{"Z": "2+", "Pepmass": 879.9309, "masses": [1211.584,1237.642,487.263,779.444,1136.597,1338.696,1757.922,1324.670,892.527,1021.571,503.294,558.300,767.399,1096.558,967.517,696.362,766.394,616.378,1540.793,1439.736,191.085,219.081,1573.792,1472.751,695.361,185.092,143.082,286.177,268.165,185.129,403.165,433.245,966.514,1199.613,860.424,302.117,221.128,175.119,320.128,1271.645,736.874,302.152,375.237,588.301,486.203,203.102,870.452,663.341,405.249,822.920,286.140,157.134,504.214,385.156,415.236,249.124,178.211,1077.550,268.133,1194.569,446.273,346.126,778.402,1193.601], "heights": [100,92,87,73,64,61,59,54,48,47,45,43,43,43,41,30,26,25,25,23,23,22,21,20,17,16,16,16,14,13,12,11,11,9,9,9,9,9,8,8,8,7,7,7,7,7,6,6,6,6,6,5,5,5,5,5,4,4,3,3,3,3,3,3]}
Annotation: 175.119 is y1; 185.092 is internal TT-H2O; 191.085 is a2; 203.102 is internal TT; 219.081 is b2; 302.117 is b3-H2O; 320.128 is b3; 346.126 is internal TDE; 375.237 is y3; 403.165 is b4-H2O; 446.273 is y4; 503.294 is y5; 504.214 is b5-H2O; 616.378 is y6; 779.444 is y7; 892.527 is y8; 1021.571 is y9; 1136.597 is y10; 1237.642 is y11; 1338.696 is y12; 1439.736 is y13; 1540.793 is y14
Sequences that fit:
1. SMTTTTDEIYLGATVR 99%
Modifications: none
Precursor error: -1.9 ppm
Share of listed intensity explained: 44%
Cleavages seen: 13 of 15
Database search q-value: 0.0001
Neutral mass: 1757.847 Da
Residues the ladder does not order: S1-M2, T14-V15

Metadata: The study covers Spodoptera frugiperda and Trichoplusia ni. Conditions of this sample: strain: High Five; material: cells; extract: tryptic peptides, high pH reversed-phase prefractionated; method: MaxQuant Andromeda peak list, HCD FTMS. Cleaved with trypsin. Charge deconvolution was applied to those fragments whose charge was readable.